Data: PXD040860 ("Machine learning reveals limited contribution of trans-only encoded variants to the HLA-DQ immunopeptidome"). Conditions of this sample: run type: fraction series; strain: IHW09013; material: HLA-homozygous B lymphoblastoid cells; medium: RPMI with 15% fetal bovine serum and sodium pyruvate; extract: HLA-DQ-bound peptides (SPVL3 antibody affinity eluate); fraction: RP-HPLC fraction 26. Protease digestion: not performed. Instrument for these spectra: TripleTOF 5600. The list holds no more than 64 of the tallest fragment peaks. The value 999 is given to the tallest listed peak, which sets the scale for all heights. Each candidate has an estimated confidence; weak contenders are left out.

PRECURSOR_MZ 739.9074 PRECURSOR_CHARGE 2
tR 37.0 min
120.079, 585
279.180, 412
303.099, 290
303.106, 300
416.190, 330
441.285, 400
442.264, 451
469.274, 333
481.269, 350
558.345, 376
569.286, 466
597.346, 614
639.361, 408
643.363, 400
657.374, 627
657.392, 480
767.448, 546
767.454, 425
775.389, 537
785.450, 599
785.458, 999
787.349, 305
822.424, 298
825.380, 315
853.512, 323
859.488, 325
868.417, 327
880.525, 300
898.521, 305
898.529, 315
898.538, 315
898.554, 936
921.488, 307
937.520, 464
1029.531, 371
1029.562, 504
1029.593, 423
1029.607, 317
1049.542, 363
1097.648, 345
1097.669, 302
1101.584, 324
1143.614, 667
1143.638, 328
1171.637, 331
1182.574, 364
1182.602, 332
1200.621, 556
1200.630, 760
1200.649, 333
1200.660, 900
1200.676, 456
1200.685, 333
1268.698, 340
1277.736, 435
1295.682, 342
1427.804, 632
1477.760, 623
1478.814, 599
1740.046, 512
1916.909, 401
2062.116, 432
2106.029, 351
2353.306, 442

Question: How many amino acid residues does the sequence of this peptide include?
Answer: The peptide is 14 residues long.

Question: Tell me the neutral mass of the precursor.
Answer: 1477.800 Da [(m/z − 1.00728) × 2].

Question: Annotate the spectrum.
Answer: 279.18 -> y2, 822.42 -> y7, 921.49 -> y8, 1049.54 -> y10, 657.39 -> b7, 785.45 -> b8, 898.54 -> b9, 1029.56 -> b10, 1143.61 -> b11, 1200.65 -> b12, 657.37 -> b13++, 469.27 -> b5-H2O, 767.45 -> b8-H2O, 880.53 -> b9-H2O, 1182.60 -> b12-H2O, 1295.68 -> b13-H2O, 1478.81 -> precursor, 120.08 -> imm F

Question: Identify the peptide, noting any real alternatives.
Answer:
  SKTLGAVQIMNGLF [almost certain, 99%]

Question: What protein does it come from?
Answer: B-lymphocyte antigen CD20 (MS4A1, P11836), residues 49 to 62.